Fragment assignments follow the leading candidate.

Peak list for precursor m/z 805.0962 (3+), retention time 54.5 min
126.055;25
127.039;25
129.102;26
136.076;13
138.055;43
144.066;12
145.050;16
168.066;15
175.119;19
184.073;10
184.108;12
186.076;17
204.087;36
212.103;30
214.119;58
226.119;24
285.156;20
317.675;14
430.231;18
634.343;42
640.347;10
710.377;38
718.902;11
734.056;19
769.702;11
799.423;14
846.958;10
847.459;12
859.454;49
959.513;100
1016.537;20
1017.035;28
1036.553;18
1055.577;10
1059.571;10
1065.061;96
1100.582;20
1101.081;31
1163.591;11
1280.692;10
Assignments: y1+ +R = 175.119; y5+ = 634.343; y5++ = 317.675; y7+ +PQ = 859.454; y7++ = 430.231; y9+ +PV = 1055.577; y12+ +PGA = 1280.692; y13++ +R = 718.902; y15++ +QQ = 846.958; y17++ +PQ = 959.513; y18++ +N = 1016.537; y19++ +P = 1065.061; y19+++ = 710.377; y20++ +A = 1100.582; y20+++ = 734.056; b2+ +VN = 214.119; b3+ +A = 285.156; precursor-NH3+++ = 799.423; PN-CO internal = 184.108; PN internal = 212.103; PQ internal = 226.119; y15++ M+1 = 847.459; y18++ M+1 = 1017.035; y20++ M+1 = 1101.081
Call: VNAPNPQQQRPGAPVPQPPAH[Carbamidomethyl]R (0.70)
Measured neutral mass: 2412.267 Da

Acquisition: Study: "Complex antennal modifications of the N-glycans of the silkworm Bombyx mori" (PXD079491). The biological material was derived from Bombyx mori. Enzyme used for proteolysis: trypsin. Measured on Q Exactive HF (HCD).